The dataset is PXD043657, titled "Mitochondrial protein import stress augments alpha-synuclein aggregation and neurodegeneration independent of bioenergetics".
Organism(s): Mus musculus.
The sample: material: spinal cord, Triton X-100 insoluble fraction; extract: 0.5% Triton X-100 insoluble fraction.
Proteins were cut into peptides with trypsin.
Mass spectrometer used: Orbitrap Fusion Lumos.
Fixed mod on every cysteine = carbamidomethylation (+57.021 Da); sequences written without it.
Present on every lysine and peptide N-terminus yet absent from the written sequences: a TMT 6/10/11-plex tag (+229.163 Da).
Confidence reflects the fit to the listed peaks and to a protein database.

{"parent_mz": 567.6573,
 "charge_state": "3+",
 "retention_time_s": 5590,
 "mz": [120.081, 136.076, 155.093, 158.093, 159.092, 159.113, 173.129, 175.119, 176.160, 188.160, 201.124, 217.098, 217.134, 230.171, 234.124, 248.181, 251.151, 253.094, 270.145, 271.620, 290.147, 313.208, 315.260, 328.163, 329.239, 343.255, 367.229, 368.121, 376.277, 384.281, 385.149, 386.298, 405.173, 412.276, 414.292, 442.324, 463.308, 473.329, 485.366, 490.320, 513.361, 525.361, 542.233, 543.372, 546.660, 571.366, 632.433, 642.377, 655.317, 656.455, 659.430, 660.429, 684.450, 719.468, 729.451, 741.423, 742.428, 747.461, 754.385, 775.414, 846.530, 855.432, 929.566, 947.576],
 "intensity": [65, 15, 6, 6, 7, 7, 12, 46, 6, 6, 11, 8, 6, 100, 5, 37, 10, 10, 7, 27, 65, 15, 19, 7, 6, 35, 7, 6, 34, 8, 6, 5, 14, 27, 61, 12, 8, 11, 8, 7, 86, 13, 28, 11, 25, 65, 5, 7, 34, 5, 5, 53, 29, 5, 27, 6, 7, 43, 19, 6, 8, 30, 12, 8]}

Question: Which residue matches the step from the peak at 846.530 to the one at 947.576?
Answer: Here the gap is 101.046, a match for threonine (T) with its residue mass of 101.048.

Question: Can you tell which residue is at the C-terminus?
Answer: That is arginine (R).

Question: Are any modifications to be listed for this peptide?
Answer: Nope.

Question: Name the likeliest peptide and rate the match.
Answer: IAVFSVTVLHDDR (99%)

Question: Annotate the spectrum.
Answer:
120.081  immonium F
158.093  y1-NH3
173.129  internal VT-CO
175.119  y1
201.124  internal VT
230.171  whole tag
251.151  internal LH
253.094  internal HD
271.620  y4++
290.147  y2
315.260  a1
328.163  y5++
343.255  b1
368.121  internal HDD
386.298  a2
405.173  y3
414.292  b2
485.366  a3
513.361  b3
542.233  y4
632.433  a4
655.317  y5
660.429  b4
719.468  a5
729.451  b5-H2O
747.461  b5
754.385  y6
846.530  b6
855.432  y7
929.566  b7-H2O
947.576  b7

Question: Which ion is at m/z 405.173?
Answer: The peak at m/z 405.173 comes from y3, that is, the last 3 residues (DDR), charge 1+.

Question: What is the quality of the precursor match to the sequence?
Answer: We calculate m/z 567.6559, so the error is +2.4 ppm.